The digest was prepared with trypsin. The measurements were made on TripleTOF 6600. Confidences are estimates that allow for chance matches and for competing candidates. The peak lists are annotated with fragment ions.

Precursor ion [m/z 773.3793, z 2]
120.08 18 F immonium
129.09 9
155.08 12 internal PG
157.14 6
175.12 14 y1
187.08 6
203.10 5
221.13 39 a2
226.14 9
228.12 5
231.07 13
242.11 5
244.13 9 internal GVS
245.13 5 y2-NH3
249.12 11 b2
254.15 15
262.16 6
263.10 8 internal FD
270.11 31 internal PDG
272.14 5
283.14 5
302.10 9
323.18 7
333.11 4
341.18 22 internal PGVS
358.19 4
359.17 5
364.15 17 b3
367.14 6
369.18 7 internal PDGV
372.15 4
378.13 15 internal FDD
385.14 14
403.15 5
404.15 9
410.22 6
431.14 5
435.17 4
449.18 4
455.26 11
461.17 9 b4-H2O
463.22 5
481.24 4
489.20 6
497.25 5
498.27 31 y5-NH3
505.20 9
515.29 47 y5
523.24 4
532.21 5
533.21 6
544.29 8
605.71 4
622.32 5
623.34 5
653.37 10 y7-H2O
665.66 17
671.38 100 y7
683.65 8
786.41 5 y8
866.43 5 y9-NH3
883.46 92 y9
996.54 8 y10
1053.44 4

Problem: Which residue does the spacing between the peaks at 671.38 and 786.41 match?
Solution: Peak-to-peak difference 115.03; matches aspartate (D), residue mass 115.03.

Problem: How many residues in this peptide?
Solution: Peptide length = 15 residues.

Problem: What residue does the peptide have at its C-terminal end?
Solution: R, arginine.

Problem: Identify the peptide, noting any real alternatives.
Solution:
- TFDDAIPDGVPGVSR: 99%

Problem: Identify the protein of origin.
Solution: Methylmalonyl-CoA mutase, N-terminal domain/subunit (Cgl1530, Q8NQA8), residues 343 to 357.

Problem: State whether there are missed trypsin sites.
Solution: No, none.

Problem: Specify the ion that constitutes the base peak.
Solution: Peak m/z 671.38 -> y7: the last 7 residues (GVPGVSR), charge 1+.